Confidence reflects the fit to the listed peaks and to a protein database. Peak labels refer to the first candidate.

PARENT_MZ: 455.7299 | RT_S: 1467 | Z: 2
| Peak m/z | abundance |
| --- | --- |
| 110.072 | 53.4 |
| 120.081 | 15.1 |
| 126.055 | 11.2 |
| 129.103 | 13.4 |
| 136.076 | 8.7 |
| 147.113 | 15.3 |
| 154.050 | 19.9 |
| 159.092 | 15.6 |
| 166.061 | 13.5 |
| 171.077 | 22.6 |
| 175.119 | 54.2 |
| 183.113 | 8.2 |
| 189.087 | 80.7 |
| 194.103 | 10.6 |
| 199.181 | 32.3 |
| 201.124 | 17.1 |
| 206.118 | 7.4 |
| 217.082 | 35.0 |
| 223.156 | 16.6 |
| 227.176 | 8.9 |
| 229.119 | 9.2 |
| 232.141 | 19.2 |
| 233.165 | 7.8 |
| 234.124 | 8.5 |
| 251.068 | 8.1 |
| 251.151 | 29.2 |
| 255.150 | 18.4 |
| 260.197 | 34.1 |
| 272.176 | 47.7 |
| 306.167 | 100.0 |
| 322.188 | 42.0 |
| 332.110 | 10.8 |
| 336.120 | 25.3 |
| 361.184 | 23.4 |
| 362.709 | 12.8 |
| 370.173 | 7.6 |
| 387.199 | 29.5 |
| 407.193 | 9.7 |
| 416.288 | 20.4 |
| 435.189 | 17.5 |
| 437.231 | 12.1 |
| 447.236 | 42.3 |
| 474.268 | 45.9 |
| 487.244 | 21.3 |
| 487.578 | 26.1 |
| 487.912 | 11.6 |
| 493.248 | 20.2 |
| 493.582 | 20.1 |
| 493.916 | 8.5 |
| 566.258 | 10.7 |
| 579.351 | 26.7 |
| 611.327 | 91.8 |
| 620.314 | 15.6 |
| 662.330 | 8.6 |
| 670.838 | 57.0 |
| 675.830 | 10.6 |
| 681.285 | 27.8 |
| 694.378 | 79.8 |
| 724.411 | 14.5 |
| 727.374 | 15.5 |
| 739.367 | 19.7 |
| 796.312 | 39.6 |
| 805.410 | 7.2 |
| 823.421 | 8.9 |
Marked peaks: 189.09 is a2 | 694.38 is y6 | 217.08 is b2 | 260.20 is y2 | 579.35 is y5 | 336.12 is internal DYG | 416.29 is y4 | 435.19 is internal DYGV | 147.11 is y1 | 129.10 is y1-H2O | 332.11 is b3 | 823.42 is y7 | 136.08 is imm Y | 805.41 is y7-H2O
Plausible peptides:
1. SEDYGVLK [very strong]
Mods: none; Molecular formula: C40H63N9O15; Monoisotopic mass: 909.4444 Da; Mass error: +1.0 ppm; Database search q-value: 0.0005; Protein: Peroxiredoxin-2 (PRDX2, P32119); Protein positions: 112-119; Taxon: Homo sapiens; Peptide ends: one end was not made by the enzyme; Order taken from the database: G5-V6

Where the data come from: The analysed material came from Homo sapiens. Conditions of this sample: method: Orbitrap Fusion Lumos, trypsin digest, EThcD. The peptides result from digestion with trypsin. The fragments were produced by HCD.